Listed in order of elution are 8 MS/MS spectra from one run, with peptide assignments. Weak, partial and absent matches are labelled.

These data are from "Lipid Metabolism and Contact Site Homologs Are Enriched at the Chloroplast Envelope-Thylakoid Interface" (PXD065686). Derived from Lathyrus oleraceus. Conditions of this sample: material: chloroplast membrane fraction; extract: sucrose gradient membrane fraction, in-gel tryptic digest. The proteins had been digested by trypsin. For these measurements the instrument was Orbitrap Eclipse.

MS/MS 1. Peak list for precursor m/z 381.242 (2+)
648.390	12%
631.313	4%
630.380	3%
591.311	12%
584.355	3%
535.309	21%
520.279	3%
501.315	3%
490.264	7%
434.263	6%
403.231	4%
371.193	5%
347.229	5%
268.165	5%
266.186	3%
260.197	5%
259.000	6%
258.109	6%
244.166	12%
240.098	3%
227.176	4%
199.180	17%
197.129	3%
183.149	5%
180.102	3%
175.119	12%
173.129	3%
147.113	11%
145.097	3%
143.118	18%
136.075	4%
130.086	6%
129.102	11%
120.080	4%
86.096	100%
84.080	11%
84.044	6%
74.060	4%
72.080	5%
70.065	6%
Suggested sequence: ILTSSIK
Estimated probability: 0.25
Could also be: IITSSLK, 0.25; LITSSLK, 0.25; ILTSLSK, 0.15
Fragment assignments (top candidate):
74.060 imm T
84.080 imm K-NH3
86.096 imm L/I
129.102 y_1-H2O
130.086 y_1-NH3
147.113 y_1
199.180 a_2
227.176 b_2
260.197 y_2
347.229 y_3
434.263 y_4
535.309 y_5
630.380 y_6-H2O
648.390 y_6

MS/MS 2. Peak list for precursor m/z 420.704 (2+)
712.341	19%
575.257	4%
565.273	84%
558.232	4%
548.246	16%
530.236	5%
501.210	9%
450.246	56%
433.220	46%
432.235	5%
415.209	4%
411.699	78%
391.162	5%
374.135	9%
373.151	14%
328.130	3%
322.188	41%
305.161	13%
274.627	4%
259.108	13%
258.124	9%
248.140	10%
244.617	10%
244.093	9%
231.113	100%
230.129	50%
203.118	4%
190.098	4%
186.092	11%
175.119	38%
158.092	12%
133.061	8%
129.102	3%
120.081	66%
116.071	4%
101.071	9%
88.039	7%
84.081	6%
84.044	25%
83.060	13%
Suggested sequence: none found

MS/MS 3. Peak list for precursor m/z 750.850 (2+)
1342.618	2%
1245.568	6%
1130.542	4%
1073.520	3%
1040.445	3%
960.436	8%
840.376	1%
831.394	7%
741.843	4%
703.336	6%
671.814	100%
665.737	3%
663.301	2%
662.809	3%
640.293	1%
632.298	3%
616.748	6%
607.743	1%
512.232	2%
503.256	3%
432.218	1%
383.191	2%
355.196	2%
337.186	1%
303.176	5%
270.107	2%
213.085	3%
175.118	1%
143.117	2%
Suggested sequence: no confident match

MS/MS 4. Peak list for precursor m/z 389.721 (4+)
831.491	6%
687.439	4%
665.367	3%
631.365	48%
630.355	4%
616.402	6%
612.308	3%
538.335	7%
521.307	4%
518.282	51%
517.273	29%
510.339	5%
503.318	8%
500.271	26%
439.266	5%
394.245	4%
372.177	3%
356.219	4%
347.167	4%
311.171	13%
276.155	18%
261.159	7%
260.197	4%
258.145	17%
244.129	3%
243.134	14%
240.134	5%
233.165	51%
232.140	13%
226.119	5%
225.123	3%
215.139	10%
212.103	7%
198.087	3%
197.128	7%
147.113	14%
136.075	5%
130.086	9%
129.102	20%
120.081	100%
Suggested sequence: no peptide assigned

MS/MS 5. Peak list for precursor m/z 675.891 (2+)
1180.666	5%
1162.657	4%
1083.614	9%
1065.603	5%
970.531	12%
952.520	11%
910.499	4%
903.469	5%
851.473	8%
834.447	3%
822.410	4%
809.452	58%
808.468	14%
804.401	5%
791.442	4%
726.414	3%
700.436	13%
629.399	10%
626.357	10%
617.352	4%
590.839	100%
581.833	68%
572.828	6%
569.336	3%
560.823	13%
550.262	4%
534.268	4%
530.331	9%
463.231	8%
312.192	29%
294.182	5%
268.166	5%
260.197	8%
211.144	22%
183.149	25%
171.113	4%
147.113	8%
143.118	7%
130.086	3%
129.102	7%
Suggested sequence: unassigned

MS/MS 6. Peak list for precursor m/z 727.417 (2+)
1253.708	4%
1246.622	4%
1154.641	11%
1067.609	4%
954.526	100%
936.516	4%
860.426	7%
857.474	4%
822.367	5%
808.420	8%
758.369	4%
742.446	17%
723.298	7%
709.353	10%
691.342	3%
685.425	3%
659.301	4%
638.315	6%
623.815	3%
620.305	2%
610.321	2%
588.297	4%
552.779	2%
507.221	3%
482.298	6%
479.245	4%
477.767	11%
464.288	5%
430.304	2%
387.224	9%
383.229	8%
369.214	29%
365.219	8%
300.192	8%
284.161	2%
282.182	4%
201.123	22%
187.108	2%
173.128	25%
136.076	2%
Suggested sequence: none found

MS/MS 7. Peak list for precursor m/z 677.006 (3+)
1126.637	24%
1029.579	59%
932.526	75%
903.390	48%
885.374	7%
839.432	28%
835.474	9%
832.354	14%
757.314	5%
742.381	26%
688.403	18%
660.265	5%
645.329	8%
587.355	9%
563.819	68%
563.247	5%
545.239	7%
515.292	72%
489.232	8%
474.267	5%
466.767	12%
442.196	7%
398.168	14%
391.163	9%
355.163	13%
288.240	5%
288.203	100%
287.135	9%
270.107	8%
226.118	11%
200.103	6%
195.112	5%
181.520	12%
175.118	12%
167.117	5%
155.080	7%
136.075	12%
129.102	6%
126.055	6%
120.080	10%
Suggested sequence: unidentified

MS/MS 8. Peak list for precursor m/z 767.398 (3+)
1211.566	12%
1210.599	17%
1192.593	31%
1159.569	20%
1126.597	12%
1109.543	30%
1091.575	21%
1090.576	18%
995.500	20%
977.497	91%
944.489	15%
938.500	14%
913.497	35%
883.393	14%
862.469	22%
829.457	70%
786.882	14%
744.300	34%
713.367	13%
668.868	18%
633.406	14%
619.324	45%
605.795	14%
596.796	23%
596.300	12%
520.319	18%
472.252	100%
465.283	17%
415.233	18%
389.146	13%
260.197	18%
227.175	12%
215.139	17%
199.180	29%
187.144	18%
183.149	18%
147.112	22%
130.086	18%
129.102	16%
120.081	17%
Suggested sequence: none found
Some peaks fit a peptide that may have been co-isolated: IITHPNFNGNTLDNDIM[Oxidation]LIK [z=3] - y_1 147.112, b_2 227.175, y_2 260.197, b_4 465.283, y_4 520.319, y_7 862.469, y_8 977.497, y_9 1090.576